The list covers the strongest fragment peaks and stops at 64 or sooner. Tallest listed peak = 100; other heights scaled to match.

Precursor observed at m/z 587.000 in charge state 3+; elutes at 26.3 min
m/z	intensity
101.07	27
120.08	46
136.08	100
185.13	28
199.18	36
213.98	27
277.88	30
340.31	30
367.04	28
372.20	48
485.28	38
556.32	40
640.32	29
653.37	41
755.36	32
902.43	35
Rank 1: AIIAIHDTTLGPALGGT[Dehydrated]R
ID confidence: unlikely
Neutral mass: 1757.978 Da
Assigned peaks: [(372.20, "y4"), (653.37, "y7"), (556.32, "y6"), (485.28, "y5"), (185.13, "b2")]

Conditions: Taxon: Eubacterium maltosivorans. Recorded for this sample: material: cells; medium: basal medium with 2.5 g/L peptone and 2.5 g/L yeast extract; treatment: carnitine; dose: 20 mM; time: late exponential phase. Digest: trypsin. Spectra were acquired by HCD fragmentation; the instrument was Orbitrap Exploris 480.